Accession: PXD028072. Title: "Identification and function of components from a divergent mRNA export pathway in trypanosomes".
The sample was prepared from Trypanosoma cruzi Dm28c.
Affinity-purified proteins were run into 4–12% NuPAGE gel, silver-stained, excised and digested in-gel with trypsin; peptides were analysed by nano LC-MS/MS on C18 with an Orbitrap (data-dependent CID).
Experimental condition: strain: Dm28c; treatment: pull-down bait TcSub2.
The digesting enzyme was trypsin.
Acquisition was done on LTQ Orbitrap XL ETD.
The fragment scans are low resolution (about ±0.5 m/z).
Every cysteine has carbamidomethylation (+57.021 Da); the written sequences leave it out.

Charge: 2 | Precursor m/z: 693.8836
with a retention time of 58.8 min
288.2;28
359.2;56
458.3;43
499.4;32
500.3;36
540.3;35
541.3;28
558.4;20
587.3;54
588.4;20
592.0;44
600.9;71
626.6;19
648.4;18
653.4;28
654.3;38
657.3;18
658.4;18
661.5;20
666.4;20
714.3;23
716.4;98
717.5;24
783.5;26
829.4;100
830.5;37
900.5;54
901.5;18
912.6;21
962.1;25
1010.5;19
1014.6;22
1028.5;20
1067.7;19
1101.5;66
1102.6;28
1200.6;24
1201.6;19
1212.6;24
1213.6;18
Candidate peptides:
1. SVVSNALEEVALR - confident, 99%
PTMs: none
Monoisotopic mass: 1385.7514 Da
Error: +0.9 ppm
Share of listed intensity explained: 69%
Source protein: Uncharacterized protein (TCDM_05355, V5BJ36)
Protein positions: 209-221
Protein's organism: Trypanosoma cruzi
Residues whose order the peaks leave open: S1-V2
Fragment annotation: 288.2 = y(2), 359.2 = y(3), 458.3 = y(4), 540.3 = b(6)-H2O, 587.3 = y(5), 588.4 = y(5) isotope, 600.9 = y(11)++, 654.3 = b(7)-NH3, 716.4 = y(6), 717.5 = y(6) isotope, 829.4 = y(7), 830.5 = y(7) isotope, 900.5 = y(8), 901.5 = y(8) isotope, 1010.5 = b(10)-H2O, 1014.6 = y(9), 1028.5 = b(10), 1101.5 = y(10), 1102.6 = y(10) isotope, 1200.6 = y(11), 1201.6 = y(11) isotope, 1212.6 = b(12), 1213.6 = b(12) isotope